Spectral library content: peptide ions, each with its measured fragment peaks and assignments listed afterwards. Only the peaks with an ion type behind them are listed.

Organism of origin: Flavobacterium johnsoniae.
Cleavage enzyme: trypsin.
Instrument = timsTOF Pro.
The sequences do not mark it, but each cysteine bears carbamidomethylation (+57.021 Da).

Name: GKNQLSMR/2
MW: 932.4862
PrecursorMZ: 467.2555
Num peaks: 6
393.185 14 y3
458.734 8 precursor-NH3++
506.271 16 y4
634.331 42 y5
731.358 9 y6-NH3
748.379 100 y6
Confidence: fairly confident, 90%

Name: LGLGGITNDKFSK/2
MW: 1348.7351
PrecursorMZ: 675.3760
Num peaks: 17
341.220 4 b4
381.210 1 y3
509.305 7 y4
581.816 1 y11-NH3++
624.328 5 y5
738.377 11 y6
822.409 2 y7-NH3
839.425 21 y7
952.506 5 y8
969.536 2 b10
1009.525 13 y9
1066.555 54 y10
1116.604 3 b11
1179.630 33 y11
1203.635 3 b12
1236.648 39 y12
1349.742 100 precursor
Confidence: confident, 99%

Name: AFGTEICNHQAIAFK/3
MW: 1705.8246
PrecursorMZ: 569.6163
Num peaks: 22
365.221 6 y3
478.310 3 y4
488.211 1 b5-H2O
506.710 1 b9-H2O++
549.336 5 y5
677.395 3 y6
735.867 4 y13-H2O++
814.448 3 y7
928.512 3 y8
1071.502 4 y9-NH3
1088.535 13 y9
1201.605 15 y10
1312.644 5 y11-H2O
1330.654 15 y11
1413.716 1 y12-H2O
1414.719 2 y12-H2O 13C
1431.686 5 y12
1470.714 4 y13-H2O
1471.695 16 y13-NH3
1488.732 100 y13
1617.798 12 y14-H2O
1635.798 13 y14
Confidence: confident, 99%